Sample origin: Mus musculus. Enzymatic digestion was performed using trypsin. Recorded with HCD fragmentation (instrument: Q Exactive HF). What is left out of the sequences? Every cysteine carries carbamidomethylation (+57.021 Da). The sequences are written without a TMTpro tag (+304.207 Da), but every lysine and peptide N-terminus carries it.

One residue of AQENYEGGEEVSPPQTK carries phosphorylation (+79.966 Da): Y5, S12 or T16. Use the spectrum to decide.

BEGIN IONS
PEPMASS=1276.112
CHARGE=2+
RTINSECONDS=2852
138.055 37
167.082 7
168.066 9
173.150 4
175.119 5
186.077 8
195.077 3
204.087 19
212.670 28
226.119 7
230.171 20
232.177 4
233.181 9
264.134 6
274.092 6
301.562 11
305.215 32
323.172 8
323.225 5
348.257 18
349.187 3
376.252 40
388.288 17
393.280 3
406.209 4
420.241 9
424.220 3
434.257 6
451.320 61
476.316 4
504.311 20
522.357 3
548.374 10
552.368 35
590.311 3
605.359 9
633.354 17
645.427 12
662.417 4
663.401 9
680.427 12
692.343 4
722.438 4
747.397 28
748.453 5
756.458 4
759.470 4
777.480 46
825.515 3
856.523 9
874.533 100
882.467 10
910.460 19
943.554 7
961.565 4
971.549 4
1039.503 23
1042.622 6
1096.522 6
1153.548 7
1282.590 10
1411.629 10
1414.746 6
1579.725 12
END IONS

S12 is the site: AQENYEGGEEVS(+79.97)PPQTK. Evidence: y2 at 552.368, y4 at 777.480 and y5 at 874.533. Fits S12. Does not fit T16. There is a fit between b5 at 910.460, b6 at 1039.503 and b9 at 1282.590 and S12, and none between b5 at 910.460, b6 at 1039.503 and b9 at 1282.590 and Y5.

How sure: 99%
Fragment annotation: 226.119 PQ internal; 305.215 cleaved tag; 323.172 PPQ internal; 348.257 a1; 376.252 b1; 424.220 PPQT internal; 451.320 y1; 476.316 a2; 504.311 b2; 552.368 y2; 605.359 a3; 633.354 b3; 662.417 y3-H2O; 663.401 y3-NH3; 680.427 y3; 747.397 b4; 759.470 y4-H2O; 777.480 y4; 856.523 y5-H2O; 874.533 y5; 882.467 a5; 910.460 b5; 943.554 y6-H3PO4; 1039.503 b6; 1042.622 y7-H3PO4; 1096.522 b7; 1153.548 b8; 1282.590 b9; 1411.629 b10; 1414.746 y11-H3PO4; 1579.725 b12-H3PO4